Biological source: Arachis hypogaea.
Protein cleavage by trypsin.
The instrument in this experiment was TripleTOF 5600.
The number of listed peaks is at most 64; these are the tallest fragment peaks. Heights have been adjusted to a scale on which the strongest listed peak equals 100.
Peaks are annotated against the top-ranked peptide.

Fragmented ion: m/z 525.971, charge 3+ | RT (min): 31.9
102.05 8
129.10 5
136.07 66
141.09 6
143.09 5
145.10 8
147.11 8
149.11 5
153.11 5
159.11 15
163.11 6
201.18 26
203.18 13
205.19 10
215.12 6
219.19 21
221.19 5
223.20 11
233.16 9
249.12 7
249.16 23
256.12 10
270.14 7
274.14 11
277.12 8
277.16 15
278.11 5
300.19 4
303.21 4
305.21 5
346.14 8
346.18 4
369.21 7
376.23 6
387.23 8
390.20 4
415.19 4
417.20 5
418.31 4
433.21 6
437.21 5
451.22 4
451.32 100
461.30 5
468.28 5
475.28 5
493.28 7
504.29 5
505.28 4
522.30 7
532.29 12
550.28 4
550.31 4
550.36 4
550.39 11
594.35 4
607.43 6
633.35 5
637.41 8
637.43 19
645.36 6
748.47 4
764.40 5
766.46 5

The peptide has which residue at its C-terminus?
Lysine, symbol K.

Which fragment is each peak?
451.32 (y1) | 249.16 (a2) | 277.16 (b2) | 550.39 (y2) | 274.14 (internal SSV) | 637.41 (y3) | 433.21 (b4-H2O) | 645.36 (b6-H2O) | 766.46 (y4) | 300.19 (internal SVL) | 346.18 (b3-H2O) | 390.20 (internal LFE) | 550.28 (b5) | 451.22 (b4)

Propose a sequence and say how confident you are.
YLSSVLFESVK(itraq8)
Confidence: secure

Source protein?
Cysteine synthase (Ahy_A05g024973, A0A445D7C3), residues 337 to 347 (not unique: other genes encoding it, 2).

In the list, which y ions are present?
y1, y2, y3 and y4.

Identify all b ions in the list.
b2, b4 and b5.